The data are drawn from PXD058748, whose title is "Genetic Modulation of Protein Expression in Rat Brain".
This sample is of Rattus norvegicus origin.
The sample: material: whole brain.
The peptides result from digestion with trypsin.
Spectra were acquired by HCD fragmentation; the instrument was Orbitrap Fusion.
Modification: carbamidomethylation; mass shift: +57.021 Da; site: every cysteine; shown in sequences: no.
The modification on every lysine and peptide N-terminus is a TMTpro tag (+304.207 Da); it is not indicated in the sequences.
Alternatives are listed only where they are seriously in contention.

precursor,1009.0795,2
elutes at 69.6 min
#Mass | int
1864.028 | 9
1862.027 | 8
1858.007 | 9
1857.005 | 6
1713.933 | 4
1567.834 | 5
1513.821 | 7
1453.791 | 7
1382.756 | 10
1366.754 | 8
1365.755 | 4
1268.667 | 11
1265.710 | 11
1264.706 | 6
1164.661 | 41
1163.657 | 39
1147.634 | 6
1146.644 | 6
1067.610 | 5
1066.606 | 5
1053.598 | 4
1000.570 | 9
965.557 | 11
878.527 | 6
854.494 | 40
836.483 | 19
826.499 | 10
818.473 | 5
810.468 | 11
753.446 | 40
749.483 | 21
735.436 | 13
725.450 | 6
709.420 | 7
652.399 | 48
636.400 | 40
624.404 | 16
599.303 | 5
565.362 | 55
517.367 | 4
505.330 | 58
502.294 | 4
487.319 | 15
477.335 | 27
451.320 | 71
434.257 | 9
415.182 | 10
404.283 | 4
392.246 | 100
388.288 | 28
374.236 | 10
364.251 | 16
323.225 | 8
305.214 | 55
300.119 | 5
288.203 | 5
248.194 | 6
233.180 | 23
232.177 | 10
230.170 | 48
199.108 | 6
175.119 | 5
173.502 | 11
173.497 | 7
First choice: SIFTTPTSELANK (confidence 99%)
Mods: only the fixed ones
Formula: C78[13C]14H151N17[15N]4O28
Monoisotopic mass: 2016.1389 Da
Mass error: +2.8 ppm
Matched intensity: 72%
Cleavages seen: 12 of 12
Taxon: Rattus norvegicus
Neutral mass: 2016.144 Da
Residues whose order the peaks leave open: none
Fragment matches: 392.246 b1, 451.320 y1, 505.330 b2, 305.214 cleaved tag, 565.362 y2, 652.399 b3, 1164.661 y8 iso1, 753.446 b4, 854.494 b5, 636.400 y3, 1163.657 y8, 477.335 a2, 749.483 y4, 836.483 b5-H2O, 624.404 a3, 364.251 a1, 487.319 b2-H2O, 735.436 b4-H2O, 965.557 y6, 1268.667 b9, 826.499 a5, 415.182 int(PTSE), 1000.570 precursor-NH3^2, 1264.706 y9, 725.450 a4, 199.108 int(TP), 878.527 y5, 599.303 int(PTSELA), 1067.610 y7 iso1, 1066.606 y7, 1365.755 y10